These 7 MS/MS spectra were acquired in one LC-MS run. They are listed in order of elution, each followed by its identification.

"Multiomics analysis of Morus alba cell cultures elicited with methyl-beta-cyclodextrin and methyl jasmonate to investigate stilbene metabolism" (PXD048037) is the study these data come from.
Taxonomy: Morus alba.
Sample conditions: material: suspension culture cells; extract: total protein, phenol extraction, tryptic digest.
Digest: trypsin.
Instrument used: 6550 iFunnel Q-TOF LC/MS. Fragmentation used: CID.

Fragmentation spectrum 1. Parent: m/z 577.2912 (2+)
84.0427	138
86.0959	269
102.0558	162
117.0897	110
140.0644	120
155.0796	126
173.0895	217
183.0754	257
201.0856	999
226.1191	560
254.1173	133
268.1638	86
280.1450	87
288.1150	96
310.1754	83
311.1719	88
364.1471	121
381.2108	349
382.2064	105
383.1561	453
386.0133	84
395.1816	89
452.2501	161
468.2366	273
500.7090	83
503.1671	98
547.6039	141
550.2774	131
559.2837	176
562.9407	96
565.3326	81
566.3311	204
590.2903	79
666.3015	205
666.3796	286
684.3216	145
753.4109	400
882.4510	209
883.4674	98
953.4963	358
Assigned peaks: y2 +YK = 310.1754, y3 +A = 381.2108, y4 +A = 452.2501, y5 +L = 565.3326, y6 +T = 666.3796, y7 +S = 753.4109, y8 +E = 882.4510, y9 +A = 953.4963, b2 +EA = 201.0856, y9-H2O++ = 468.2366, b2-H2O = 183.0754, b3-H2O = 254.1173, b4-H2O = 383.1561, b7-H2O = 684.3216, a1 = 102.0558, a2 = 173.0895, immonium E-H2O = 84.0427, immonium L/I = 86.0959
Match: EAAESTLAAYK
How sure: 0.99
Mass error: +1.4 ppm

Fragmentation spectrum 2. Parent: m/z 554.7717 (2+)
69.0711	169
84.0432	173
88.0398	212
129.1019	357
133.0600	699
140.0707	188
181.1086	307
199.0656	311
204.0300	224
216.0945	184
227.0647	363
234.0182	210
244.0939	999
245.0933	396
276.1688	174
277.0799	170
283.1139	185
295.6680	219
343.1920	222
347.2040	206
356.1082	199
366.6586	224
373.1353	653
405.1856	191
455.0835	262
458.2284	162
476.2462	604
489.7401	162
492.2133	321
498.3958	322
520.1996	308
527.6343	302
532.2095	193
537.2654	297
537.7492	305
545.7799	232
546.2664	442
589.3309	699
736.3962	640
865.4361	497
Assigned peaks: y2 +TR = 276.1688, y3 +A = 347.2040, y4 +E = 476.2462, y5 +I = 589.3309, y6 +F = 736.3962, y7 +E = 865.4361, b2 +DQ = 244.0939, b3 +E = 373.1353, b4 +F = 520.1996, y4-H2O = 458.2284, b2-NH3 = 227.0647, b3-NH3 = 356.1082, a1 = 88.0398, a2 = 216.0945, immonium E-H2O = 84.0432
Match: DQEFIEATR
How sure: 0.99
Mass error: +8.3 ppm

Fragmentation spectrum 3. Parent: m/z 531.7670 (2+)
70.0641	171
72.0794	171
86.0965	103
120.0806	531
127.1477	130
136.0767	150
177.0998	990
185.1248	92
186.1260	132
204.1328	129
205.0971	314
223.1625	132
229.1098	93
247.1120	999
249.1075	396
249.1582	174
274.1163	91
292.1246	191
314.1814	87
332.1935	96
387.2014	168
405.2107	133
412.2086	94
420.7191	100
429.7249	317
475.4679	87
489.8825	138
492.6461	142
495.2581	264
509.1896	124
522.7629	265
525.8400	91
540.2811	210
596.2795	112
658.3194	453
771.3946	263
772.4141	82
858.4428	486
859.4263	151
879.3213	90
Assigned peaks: y2 +GK = 204.1328, y3 +Q = 332.1935, y4 +Y = 495.2581, y5 +Y = 658.3194, y6 +L = 771.3946, y7 +S = 858.4428, y7++ = 429.7249, b2 +GF = 205.0971, b3 +S = 292.1246, b4 +L = 405.2107, y3-H2O = 314.1814, y7-H2O++ = 420.7191, b3-H2O = 274.1163, b4-H2O = 387.2014, a2 = 177.0998, parent-H2O++ = 522.7629, immonium L/I = 86.0965, immonium F = 120.0806, immonium Y = 136.0767
Match: GFSLYYQGK
How sure: 0.99
Mass error: +1.2 ppm

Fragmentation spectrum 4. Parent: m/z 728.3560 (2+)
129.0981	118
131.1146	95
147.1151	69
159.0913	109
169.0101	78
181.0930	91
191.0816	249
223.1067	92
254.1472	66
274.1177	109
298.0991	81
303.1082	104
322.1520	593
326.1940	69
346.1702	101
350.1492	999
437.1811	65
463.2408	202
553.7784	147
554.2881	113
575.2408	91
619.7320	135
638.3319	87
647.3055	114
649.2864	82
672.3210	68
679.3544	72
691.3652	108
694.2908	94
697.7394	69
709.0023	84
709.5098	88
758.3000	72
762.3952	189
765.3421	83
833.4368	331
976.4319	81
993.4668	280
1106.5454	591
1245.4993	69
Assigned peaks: y1 +K = 147.1151, y6 = 691.3652, y7 +A = 762.3952, y8 +A = 833.4368, y9 +C(cam) = 993.4668, y10 +L = 1106.5454, y10++ = 553.7784, b2 +YW = 350.1492, b3 +L = 463.2408, b5 +C(cam)A = 694.2908, b6 +A = 765.3421, y9-NH3 = 976.4319, a2 = 322.1520, immonium W = 159.0913
Match: YWLC(cam)AATENSIK
How sure: 0.99
Mass error: +7.6 ppm

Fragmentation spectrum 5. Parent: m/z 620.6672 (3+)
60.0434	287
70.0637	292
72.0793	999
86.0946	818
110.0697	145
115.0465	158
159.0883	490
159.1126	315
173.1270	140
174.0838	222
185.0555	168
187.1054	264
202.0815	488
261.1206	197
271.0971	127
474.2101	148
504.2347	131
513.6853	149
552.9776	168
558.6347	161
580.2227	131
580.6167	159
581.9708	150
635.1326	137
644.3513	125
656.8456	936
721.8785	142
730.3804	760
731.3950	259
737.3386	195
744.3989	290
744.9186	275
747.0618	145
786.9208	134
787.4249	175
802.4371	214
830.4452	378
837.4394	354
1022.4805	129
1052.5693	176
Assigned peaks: y7 = 731.3950, y8 +A = 802.4371, y13++ = 644.3513, y15++ +SL = 744.3989, y16++ +W = 837.4394, b2 +VS = 187.1054, a2 = 159.1126, immonium S = 60.0434, immonium V = 72.0793, immonium L/I = 86.0946, immonium W = 159.0883
Match: VSWSLTGDVLAVADGNKK
How sure: 0.90
Mass error: +0.5 ppm

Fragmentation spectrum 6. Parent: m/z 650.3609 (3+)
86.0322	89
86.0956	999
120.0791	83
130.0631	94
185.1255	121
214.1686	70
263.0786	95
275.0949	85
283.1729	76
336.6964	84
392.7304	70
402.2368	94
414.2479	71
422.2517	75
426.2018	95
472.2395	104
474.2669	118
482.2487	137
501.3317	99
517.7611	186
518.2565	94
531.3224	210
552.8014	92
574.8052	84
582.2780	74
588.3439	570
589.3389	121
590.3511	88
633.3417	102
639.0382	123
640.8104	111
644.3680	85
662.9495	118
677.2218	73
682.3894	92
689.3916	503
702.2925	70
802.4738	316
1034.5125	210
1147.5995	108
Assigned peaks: y5 = 531.3224, y6 +G = 588.3439, y7 +T = 689.3916, y8 +L = 802.4738, b9 = 1034.5125, b9++ = 517.7611, b10 +I = 1147.5995, y8-H2O++ = 392.7304, immonium L/I = 86.0956
Match: KSQYLDDIAILTGGTVVR
How sure: 0.90
Mass error: -1.1 ppm

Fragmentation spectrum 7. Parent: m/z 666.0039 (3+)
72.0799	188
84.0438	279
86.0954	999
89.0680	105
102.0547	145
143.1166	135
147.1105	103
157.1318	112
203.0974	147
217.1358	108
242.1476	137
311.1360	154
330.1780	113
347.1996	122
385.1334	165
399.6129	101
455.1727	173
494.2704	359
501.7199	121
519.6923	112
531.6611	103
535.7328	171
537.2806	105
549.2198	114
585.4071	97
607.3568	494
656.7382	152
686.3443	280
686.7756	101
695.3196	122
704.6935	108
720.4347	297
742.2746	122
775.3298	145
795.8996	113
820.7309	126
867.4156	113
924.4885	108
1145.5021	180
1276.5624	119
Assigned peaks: y3 +TAR = 347.1996, y4 +F = 494.2704, y5 +I = 607.3568, y6 +I = 720.4347, b6 = 686.3443, b11 = 1145.5021, b12 +M = 1276.5624, y3-NH3 = 330.1780, a2 = 157.1318, immonium V = 72.0799, immonium E-H2O = 84.0438, immonium L/I = 86.0954, immonium E = 102.0547
Match: IAEC(cam)LVGDETGMIIFTAR
How sure: 0.90
Mass error: +4.7 ppm